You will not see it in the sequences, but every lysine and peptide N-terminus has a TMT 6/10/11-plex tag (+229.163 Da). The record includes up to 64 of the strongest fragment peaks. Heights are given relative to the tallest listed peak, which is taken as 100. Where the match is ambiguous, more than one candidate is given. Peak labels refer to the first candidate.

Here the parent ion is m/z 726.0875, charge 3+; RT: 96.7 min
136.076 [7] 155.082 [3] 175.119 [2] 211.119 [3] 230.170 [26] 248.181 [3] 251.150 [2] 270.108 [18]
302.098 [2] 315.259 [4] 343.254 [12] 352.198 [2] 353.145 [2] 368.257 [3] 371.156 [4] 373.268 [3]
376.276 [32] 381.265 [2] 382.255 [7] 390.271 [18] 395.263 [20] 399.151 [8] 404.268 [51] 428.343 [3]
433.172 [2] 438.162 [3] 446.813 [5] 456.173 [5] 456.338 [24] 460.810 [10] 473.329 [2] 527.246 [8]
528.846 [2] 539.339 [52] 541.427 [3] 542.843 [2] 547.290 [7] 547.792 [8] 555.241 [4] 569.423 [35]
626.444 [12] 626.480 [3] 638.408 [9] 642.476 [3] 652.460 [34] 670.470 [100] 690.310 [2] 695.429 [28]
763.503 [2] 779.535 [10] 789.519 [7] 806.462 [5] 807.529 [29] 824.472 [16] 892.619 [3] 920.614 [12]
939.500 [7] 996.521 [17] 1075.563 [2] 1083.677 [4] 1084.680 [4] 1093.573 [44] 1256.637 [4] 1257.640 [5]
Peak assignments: y1 (376.28) | y2 (539.34) | y3 (638.41) | y4 (695.43) | y5 (824.47) | y6 (939.50) | y7 (996.52) | y8 (1093.57) | y8^2 (547.29) | y9 (1256.64) | b1 (343.25) | b2 (456.34) | b3 (569.42) | b4 (670.47) | b5 (807.53) | b5^2 (404.27) | b6 (920.61) | b6^2 (460.81) | b7 (1083.68) | y5-18 (806.46) | y8-18 (1075.56) | b4-18 (652.46) | b5-18 (789.52) | b5-18^2 (395.26) | a1 (315.26) | a2 (428.34) | a3 (541.43) | a4 (642.48) | a5 (779.54) | a6 (892.62) | PG internal (155.08) | HL internal (251.15) | PGD internal (270.11) | GDE internal (302.10) | ITH internal (352.20) | PGDE internal (399.15) | YPGD internal (433.17) | PGDEG internal (456.17) | PGDEGV internal (555.24) | immonium Y (136.08) | tag ion (230.17) | y8^2 13C (547.79) | b7 13C (1084.68) | y9 13C (1257.64)
ID: LLITHLYPGDEGVYK
Confidence: firm, 99%
Molecular formula: C97[13C]8H164N20[15N]2O27; Calculated monoisotopic mass: 2175.2345 Da; Mass error: +2.8 ppm; Neutral mass: 2175.241 Da; Residues the ladder does not order: none

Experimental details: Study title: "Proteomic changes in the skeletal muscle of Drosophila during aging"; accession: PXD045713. Sample organism: Drosophila melanogaster. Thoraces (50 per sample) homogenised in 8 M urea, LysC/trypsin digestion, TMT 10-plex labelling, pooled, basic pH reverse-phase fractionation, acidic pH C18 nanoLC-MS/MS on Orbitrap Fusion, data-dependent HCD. Sample conditions: run type: fraction series; strain: w1118; material: thorax (skeletal muscle), male; mixed conditions: age 1 week and 8 weeks; fraction: 13. The protease used was trypsin. Measured on Orbitrap Fusion (HCD).